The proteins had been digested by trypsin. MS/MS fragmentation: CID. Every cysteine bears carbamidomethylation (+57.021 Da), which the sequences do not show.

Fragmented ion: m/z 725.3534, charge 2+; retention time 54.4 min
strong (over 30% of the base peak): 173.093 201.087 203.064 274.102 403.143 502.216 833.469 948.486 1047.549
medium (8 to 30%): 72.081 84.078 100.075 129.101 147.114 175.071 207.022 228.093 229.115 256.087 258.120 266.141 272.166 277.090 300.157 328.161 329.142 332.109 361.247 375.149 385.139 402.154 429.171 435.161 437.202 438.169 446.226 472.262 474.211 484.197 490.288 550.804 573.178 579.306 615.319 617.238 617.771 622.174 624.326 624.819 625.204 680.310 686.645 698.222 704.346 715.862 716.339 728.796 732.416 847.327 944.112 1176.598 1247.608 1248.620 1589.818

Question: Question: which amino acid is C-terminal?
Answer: K (lysine).

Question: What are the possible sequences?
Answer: SDAEVDTELETLK (0.99)

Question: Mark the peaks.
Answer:
* 72.081 = immonium V
* 129.101 = y1-H2O
* 147.114 = y1
* 173.093 = int(AE-CO)
* 175.071 = a2
* 201.087 = int(AE)
* 203.064 = b2
* 274.102 = b3
* 300.157 = int(AEV)
* 361.247 = y3
* 375.149 = a4
* 385.139 = b4-H2O
* 403.143 = b4
* 484.197 = b5-H2O
* 490.288 = y4
* 502.216 = b5
* 615.319 = y11-H2O^2+
* 617.238 = b6
* 624.326 = y11^2+
* 716.339 = prec-H2O^2+
* 732.416 = y6
* 833.469 = y7
* 847.327 = b8
* 948.486 = y8
* 1047.549 = y9
* 1176.598 = y10

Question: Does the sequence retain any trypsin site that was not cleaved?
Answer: No missed sites.